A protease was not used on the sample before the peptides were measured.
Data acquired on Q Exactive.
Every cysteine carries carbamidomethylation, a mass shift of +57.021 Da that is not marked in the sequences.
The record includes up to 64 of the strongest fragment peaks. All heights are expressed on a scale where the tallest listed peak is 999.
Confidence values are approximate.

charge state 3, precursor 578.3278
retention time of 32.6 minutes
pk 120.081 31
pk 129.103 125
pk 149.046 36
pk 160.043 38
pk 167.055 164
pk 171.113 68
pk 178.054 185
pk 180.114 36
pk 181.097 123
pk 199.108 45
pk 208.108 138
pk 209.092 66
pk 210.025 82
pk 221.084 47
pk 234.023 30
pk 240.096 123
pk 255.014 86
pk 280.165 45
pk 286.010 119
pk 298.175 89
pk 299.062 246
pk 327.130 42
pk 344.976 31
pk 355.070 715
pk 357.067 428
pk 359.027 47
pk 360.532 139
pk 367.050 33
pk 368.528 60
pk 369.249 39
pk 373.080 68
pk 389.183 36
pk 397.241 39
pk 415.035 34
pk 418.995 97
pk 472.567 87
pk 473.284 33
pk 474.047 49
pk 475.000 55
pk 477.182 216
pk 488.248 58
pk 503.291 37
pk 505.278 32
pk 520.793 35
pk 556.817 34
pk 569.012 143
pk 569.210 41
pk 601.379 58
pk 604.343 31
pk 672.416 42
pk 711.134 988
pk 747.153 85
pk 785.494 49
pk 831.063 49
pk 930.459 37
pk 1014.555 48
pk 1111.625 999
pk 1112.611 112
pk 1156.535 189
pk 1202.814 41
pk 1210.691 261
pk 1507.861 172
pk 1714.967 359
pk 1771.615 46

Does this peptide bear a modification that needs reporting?
None to report.

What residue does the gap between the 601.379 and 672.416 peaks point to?
The match is alanine (A): gap 71.037, residue mass 71.037.

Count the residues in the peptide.
Number of residues: 17.

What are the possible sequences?
- QPPTVVPGGDLAKVQRA | very strong

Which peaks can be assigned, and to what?
1111.625 = y11+, 1210.691 = y12+, 1507.861 = y15+, 208.108 = b2-H2O+, 298.175 = internal PTV, 209.092 = b2-NH3+, 601.379 = y5+, 785.494 = y7+, 280.165 = internal PTV-H2O, 327.130 = internal PGGD, 672.416 = y6+, 503.291 = y15+++, 473.284 = y4+, 505.278 = b5-H2O+, 604.343 = b6-H2O+